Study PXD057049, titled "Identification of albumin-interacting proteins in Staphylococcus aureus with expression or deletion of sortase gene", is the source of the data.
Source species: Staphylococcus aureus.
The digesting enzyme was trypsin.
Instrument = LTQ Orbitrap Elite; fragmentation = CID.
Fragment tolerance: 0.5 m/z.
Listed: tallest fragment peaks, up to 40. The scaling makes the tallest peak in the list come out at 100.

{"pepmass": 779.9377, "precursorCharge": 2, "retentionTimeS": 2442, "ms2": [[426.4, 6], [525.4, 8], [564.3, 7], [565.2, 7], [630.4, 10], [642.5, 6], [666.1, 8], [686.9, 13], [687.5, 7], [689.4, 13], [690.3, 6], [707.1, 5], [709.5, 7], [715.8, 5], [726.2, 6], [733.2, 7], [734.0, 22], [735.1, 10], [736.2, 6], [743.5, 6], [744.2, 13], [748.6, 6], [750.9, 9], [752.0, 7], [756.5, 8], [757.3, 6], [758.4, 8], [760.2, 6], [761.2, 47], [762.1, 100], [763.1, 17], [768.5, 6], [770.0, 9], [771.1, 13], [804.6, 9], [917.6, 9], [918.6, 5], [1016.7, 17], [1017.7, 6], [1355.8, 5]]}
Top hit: SVLSGVVIDLDKEGK [confident]
Mods: none; Error: -0.3 ppm; Intensity explained: 26%; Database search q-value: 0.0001
Marked peaks: 426.4 -> b5-H2O, 525.4 -> b6-H2O, 630.4 -> y12++, 642.5 -> b7, 686.9 -> y13++, 689.4 -> y6, 690.3 -> y6 isotope, 771.1 -> prec-H2O++, 804.6 -> y7, 917.6 -> y8, 918.6 -> y8 isotope, 1016.7 -> y9, 1017.7 -> y9 isotope